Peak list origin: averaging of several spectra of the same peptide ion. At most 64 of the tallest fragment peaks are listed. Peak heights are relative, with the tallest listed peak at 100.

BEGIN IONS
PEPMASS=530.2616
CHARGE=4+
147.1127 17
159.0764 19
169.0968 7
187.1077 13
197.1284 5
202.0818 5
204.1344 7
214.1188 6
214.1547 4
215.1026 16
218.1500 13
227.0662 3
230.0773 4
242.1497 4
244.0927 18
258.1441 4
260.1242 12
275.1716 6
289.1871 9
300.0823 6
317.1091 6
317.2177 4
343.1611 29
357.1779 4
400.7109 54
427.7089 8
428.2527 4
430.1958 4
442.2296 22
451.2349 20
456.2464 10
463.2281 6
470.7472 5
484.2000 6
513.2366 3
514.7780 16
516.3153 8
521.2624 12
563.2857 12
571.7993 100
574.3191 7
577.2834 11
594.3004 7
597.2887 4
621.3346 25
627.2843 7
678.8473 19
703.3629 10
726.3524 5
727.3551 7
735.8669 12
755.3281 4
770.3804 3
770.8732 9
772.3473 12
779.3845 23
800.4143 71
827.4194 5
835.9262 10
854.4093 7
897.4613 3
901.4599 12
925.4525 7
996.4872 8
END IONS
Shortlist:
1. VDQLSNDVNAM[+57.0215]RSDVQAAK (confidence 0.80)
2. VDQLSNDVNAMRSD[+57.0215]VQAAK (confidence 0.10)
The fragments leave the site open.
Protein's organism: Escherichia coli
Peaks accounted for (best match): 343.1611 = b(3), 147.1127 = y(1), 215.1026 = b(2), 187.1077 = a(2), 218.1500 = y(2), 772.3473 = b(7), 456.2464 = b(4), 289.1871 = y(3), 516.3153 = y(5), 317.1091 = internal-SND, 357.1779 = internal-DQL, 430.1958 = internal-LSND, 755.3281 = b(7)-NH3, 428.2527 = a(4)

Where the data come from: In terms of species, the sample is from Escherichia coli. Ion dissociation was performed by HCD.